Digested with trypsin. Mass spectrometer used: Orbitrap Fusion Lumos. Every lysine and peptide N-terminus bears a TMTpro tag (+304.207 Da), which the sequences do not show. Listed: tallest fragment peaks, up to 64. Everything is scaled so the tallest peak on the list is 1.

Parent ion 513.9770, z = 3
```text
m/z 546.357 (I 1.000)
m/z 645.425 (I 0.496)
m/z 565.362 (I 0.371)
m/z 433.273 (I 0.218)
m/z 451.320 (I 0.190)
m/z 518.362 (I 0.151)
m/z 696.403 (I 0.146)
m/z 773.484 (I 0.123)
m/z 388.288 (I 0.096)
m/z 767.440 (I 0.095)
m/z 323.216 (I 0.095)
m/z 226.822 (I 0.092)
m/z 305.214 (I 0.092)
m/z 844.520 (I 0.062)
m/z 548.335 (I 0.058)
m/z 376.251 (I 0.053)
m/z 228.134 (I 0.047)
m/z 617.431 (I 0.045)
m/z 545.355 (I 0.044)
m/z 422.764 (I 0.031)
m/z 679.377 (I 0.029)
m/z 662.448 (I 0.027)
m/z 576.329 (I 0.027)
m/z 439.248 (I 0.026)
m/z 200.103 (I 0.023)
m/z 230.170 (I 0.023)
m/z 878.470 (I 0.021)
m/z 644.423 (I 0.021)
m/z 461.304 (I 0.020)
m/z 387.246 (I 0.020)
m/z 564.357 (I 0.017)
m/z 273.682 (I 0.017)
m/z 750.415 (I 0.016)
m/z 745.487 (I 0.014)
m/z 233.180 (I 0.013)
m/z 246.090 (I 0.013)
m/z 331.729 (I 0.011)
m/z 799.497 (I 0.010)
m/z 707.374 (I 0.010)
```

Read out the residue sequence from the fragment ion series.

Precursor m/z = 513.9770, charge = 3+, neutral mass = 1538.909 Da.

Start at 19.018 (water plus a proton) and follow the y series from the C-terminus:
y1 451.320: +432.302 = K(+304.21)
y2 565.362: +114.042 = N
y3 696.403: +131.041 = M
y4 767.440: +71.037 = A
Gap between the last y ion and the whole peptide (MH+): 772.48 = an unassigned stretch

b ladder as read from the N-terminus, with a proton (1.007) as the base:
b1 376.251: +375.244 = A with the terminal +304.21
b2 433.273: +57.022 = G
b3 546.357: +113.084 = L/I
b4 645.425: +99.068 = V
b5 773.484: +128.059 = Q
b6 844.520: +71.036 = A
Going from the last b ion to the whole peptide (MH+ minus water): 677.39 = an unassigned stretch

Assigned peptide AGLVQAMNK, theoretical mass 1538.910 Da. The masses do not tell L from I, so that choice is not read from the ladders.

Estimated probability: 99%
Peak assignments: 546.357 = b3, 645.425 = b4, 565.362 = y2, 433.273 = b2, 451.320 = y1, 518.362 = a3, 696.403 = y3, 773.484 = b5, 767.440 = y4, 305.214 = intact tag, 844.520 = b6, 548.335 = y2-NH3, 376.251 = b1, 228.134 = internal VQ, 617.431 = a4, 679.377 = y3-NH3, 200.103 = internal QA, 878.470 = y5-NH3, 750.415 = y4-NH3, 745.487 = a5, 246.090 = internal MN